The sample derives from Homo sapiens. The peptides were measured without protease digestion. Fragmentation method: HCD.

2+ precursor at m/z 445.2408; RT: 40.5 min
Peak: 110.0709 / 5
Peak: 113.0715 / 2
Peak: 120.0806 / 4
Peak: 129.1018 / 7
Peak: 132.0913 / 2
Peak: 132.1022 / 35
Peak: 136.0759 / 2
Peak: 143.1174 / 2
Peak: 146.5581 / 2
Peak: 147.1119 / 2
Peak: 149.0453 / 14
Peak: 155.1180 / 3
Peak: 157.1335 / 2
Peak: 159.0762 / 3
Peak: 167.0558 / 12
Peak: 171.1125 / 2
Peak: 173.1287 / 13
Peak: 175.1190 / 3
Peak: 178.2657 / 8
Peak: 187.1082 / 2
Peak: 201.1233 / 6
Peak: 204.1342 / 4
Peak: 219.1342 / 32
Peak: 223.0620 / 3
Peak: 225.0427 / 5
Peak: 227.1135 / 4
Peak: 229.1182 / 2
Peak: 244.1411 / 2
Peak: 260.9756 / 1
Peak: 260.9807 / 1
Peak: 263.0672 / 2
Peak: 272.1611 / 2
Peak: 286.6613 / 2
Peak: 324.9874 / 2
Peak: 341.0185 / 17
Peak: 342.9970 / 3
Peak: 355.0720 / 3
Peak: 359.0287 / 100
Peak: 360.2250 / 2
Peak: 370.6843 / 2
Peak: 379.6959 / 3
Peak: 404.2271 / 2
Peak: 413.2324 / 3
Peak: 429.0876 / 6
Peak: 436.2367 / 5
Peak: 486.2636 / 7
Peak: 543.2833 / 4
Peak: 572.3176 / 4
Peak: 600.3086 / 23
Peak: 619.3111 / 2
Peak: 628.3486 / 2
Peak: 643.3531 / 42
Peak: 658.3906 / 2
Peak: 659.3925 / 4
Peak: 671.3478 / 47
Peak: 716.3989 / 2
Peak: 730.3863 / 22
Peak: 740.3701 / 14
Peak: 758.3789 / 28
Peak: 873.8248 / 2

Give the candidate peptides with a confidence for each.
SRLEGGASL
P(correct): 0.99

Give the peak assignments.
mz,ion
132.1022,y1
219.1342,y2
244.1411,b2
486.2636,b4
543.2833,b5
600.3086,b6
671.3478,b7
758.3789,b8
379.6959,b8++
201.1233,y2-H2O
272.1611,y3-H2O
227.1135,b2-NH3
740.3701,b8-H2O
370.6843,b8-H2O++
572.3176,a6
643.3531,a7
730.3863,a8
436.2367,precursor-H2O++

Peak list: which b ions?
b2, b4, b5, b6, b7 and b8.

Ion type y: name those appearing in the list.
y1 and y2.

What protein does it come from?
Phosphatidylinositol 3,4,5-trisphosphate-dependent Rac exchanger 1 protein (PREX1, Q8TCU6), residues 1453 to 1461.

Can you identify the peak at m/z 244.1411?
The signal at m/z 244.1411 is annotated b2: the first 2 residues (SR), charge 1+.